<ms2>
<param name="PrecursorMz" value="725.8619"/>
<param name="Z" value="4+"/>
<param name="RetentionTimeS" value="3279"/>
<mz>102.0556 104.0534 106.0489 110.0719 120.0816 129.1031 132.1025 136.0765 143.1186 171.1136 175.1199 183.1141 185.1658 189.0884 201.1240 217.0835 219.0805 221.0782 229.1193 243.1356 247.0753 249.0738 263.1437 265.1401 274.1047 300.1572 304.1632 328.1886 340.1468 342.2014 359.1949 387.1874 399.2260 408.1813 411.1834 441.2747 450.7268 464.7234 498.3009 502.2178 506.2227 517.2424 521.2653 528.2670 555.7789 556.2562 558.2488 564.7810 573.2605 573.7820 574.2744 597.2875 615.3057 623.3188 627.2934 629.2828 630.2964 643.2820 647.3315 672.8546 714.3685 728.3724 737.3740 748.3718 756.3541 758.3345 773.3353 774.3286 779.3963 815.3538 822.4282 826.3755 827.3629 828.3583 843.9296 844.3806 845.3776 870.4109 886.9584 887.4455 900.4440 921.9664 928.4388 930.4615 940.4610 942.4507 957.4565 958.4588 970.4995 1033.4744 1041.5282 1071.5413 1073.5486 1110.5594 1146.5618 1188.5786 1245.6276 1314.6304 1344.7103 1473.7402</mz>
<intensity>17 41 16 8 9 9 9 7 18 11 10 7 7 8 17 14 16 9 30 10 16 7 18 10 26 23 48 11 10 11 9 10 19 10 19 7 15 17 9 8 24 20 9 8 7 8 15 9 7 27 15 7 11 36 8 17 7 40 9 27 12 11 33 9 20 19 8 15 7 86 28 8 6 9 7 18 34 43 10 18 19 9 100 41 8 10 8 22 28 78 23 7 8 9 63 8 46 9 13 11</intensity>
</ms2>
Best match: MAHAFAEGLLSEGIEVVIYNLHSDER - strong
Mods: none
Chemical formula: C128H198N34O41S
Calculated monoisotopic mass: 2899.4174 Da
Order not shown by the fragments: M1-H3, A6-E7, N20-L21, S23-D24
Fragment ions: 928.4388 b9; 815.3538 b8; 1033.4744 y8; 1146.5618 y9; 304.1632 y2; 1245.6276 y10; 870.4109 y7; 104.0534 M immonium; 930.4615 y16²⁺; 643.2820 y5; 623.3188 y10²⁺; 737.3740 y12²⁺; 229.1193 int(EV); 822.4282 y14²⁺; 573.7820 y9²⁺; 672.8546 y11²⁺; 274.1047 int(SEG); 506.2227 y4; 1041.5282 b10; 300.1572 int(EGL); 517.2424 y8²⁺; 758.3345 b7; 900.4440 a9; 399.2260 int(GIEV); 411.1834 b4; 143.1186 int(GL-CO); 201.1240 int(LS); 464.7234 b9²⁺; 102.0556 E immonium; 558.2488 b5; 217.0835 int(SE); 1473.7402 y12; 171.1136 int(GL); 328.1886 int(EVV); 342.2014 int(IEV); 728.3724 y12-H2O²⁺; 340.1468 b3; 175.1199 y1; 387.1874 int(LSEG); 243.1356 int(IE); 408.1813 b8²⁺; 120.0816 F immonium; 1314.6304 b13; 564.7810 b11²⁺; 521.2653 b10²⁺; 189.0884 int(SE-CO); 110.0719 H immonium; 136.0765 Y immonium; 441.2747 int(IEVV); 555.7789 b11-H2O²⁺; 183.1141 int(LS-H2O)

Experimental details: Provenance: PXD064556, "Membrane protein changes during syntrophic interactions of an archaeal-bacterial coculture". The study covers Nitratidesulfovibrio vulgaris str. Hildenborough and Methanococcus maripaludis S2. Sample details: material: whole cells; medium: CCMA medium, anaerobic, 37 °C; time: stationary phase. enzyme=trypsin. Instrument: Orbitrap Exploris 480 (fragmentation by HCD).